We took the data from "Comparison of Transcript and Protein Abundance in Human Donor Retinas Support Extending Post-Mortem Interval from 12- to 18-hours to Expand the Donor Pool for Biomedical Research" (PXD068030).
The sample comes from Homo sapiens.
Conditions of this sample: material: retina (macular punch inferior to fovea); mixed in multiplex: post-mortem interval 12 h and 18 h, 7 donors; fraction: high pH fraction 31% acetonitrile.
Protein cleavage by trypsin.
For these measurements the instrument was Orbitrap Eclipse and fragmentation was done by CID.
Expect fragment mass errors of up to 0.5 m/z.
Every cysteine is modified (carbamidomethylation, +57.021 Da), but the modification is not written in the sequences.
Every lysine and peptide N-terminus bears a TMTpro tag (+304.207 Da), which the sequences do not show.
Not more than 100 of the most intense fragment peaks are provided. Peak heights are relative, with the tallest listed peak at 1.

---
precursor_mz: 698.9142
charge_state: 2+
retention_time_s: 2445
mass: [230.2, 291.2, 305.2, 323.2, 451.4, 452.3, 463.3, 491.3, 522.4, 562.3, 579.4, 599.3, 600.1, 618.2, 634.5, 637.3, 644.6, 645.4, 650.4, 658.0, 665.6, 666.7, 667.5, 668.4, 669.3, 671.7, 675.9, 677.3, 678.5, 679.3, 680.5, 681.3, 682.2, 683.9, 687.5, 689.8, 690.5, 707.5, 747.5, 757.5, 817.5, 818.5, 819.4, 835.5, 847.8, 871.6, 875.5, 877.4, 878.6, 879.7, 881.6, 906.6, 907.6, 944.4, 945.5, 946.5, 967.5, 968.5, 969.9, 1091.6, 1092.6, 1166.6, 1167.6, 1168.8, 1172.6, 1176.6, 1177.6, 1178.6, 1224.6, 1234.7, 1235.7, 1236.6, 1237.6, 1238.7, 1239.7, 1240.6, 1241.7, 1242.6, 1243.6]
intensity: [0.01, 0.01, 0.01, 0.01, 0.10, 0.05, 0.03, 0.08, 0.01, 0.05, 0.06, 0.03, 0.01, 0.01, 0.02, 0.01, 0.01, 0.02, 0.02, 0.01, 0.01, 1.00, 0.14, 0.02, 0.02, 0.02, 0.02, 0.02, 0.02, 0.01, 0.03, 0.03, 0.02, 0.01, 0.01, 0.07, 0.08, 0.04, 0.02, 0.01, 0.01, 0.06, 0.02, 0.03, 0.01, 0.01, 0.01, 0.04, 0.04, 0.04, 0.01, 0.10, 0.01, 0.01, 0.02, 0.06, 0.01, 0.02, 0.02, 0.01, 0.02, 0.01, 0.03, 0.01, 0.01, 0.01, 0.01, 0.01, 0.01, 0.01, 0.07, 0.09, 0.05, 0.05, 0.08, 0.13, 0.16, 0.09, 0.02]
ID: WAQGAGAK [confident]
Mass error: +1.3 ppm | Matched intensity: 17% | Backbone bonds with an ion: 6 of 7 | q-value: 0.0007 | Protein match: E3 SUMO-protein ligase CBX4 (CBX4, O00257)
What each peak is: [(451.4, "y1"), (579.4, "y3"), (650.4, "y4"), (707.5, "y5"), (835.5, "y6"), (906.6, "y7"), (491.3, "b1"), (690.5, "b3"), (946.5, "b7"), (463.3, "a1"), (907.6, "y7 13C")]